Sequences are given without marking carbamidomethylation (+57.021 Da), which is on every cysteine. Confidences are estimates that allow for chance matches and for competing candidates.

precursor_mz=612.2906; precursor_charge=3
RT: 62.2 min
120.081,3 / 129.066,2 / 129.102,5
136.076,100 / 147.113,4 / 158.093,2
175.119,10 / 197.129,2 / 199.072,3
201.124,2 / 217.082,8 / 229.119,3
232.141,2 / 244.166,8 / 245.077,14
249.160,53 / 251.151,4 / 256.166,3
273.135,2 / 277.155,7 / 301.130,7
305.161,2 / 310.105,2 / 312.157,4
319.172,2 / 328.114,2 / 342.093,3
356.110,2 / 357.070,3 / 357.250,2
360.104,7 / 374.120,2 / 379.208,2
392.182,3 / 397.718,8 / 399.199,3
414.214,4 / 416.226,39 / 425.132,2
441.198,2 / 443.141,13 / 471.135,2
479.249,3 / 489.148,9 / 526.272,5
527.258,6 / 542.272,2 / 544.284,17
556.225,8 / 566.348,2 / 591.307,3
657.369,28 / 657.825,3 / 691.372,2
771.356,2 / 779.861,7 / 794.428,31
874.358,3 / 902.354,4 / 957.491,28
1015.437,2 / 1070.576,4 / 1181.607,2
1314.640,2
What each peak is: y1 175.119 | y2 232.141 | y3 319.172 | y4 416.226 | y5 544.284 | y6 657.369 | y7 794.428 | y7²⁺ 397.718 | y8 957.491 | y8²⁺ 479.249 | y1-NH3 158.093 | y4-NH3 399.199 | y5-H2O 526.272 | y5-NH3 527.258 | internal DT-H2O 199.072 | internal TV 201.124 | internal DT 217.082 | internal LD 229.119 | internal DE 245.077 | internal HL 251.151 | internal YH-CO 273.135 | internal YH 301.130 | internal DED-H2O 342.093 | internal DED 360.104 | internal HLQ 379.208 | internal YHL 414.214 | internal YHLQ 542.272 | imm Y 136.076
Top candidate: [Acetyl]-YLDEDTVYHLQPSGR (secure, 99%)
Monoisotopic mass: 1833.8533 Da
Matched intensity: 66%
Bonds covered: 8 of 14
Neutral mass: 1833.850 Da

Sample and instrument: Taxon: Homo sapiens. Experimental condition: clinical group: histologically normal; time: fetal; material: brain; extract: basic reversed-phase peptide fractionation; method: basic reversed-phase fractionation, LTQ Orbitrap Elite; fraction: 07. The proteins underwent trypsin digestion. How were the ions fragmented? By HCD.